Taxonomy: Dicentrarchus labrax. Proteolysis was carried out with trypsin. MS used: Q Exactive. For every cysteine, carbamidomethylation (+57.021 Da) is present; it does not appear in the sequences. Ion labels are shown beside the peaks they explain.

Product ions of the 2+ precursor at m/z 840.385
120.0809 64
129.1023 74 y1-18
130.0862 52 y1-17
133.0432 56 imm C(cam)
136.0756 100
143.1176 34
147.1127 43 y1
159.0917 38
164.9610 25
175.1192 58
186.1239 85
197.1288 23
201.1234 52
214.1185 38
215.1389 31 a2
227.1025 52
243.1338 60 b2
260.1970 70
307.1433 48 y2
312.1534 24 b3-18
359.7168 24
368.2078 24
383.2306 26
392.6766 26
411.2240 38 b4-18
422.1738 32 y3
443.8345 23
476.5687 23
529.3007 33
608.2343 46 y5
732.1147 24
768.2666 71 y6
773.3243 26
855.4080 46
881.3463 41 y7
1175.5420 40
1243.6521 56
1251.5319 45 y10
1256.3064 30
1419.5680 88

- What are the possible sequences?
    LESVLQELCGEDCK - very high, 99%

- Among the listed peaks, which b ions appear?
  b2.

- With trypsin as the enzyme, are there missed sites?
  No missed sites.

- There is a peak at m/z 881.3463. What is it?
  At m/z 881.3463: y7, corresponding to the last 7 residues (LCGEDCK), charge 1+.